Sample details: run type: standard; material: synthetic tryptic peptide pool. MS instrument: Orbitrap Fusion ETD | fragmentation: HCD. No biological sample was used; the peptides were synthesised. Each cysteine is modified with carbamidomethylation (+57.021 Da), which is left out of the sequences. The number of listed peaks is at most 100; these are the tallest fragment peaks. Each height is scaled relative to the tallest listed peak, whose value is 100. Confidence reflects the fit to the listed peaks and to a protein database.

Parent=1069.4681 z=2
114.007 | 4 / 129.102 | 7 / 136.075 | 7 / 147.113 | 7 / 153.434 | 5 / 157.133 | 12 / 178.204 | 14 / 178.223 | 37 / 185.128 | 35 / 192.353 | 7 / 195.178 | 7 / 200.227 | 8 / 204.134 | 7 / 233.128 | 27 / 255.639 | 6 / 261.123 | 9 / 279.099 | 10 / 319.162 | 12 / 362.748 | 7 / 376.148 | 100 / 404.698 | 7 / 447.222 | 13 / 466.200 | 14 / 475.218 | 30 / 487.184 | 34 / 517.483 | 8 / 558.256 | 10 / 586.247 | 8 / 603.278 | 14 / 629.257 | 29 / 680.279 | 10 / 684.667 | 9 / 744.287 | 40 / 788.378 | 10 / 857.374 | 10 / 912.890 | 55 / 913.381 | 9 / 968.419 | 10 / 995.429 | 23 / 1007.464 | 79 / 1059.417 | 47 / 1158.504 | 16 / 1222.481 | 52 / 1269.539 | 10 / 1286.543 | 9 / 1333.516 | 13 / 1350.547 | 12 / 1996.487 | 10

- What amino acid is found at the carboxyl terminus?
  K = lysine.

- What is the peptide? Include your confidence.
  AEIPYDVQYSDIDYM[Oxidation]DGK - very high

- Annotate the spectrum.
  376.15 = internal PYD, 912.89 = y15^2, 1222.48 = y10, 1059.42 = y9, 744.29 = y6, 475.22 = internal PYDV, 629.26 = y5, 995.43 = y9-64, 1158.50 = y10-64, 466.20 = y4, 603.28 = internal PYDVQ, 1333.52 = y11-17, 319.16 = y3, 1350.55 = y11, 857.37 = y7, 788.38 = b7, 680.28 = y6-64, 1286.54 = y11-64, 913.38 = y15^2 M+1, 204.13 = y2, 147.11 = y1, 129.10 = y1-18, 136.08 = Y immonium

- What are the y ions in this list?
  y1, y2, y3, y4, y5, y6, y7, y9, y10, y11 and y15.

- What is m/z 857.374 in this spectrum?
  Ion: y7. m/z: 857.374. Corresponds to the last 7 residues (IDYMDGK), charge 1+.

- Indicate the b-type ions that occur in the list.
  b7.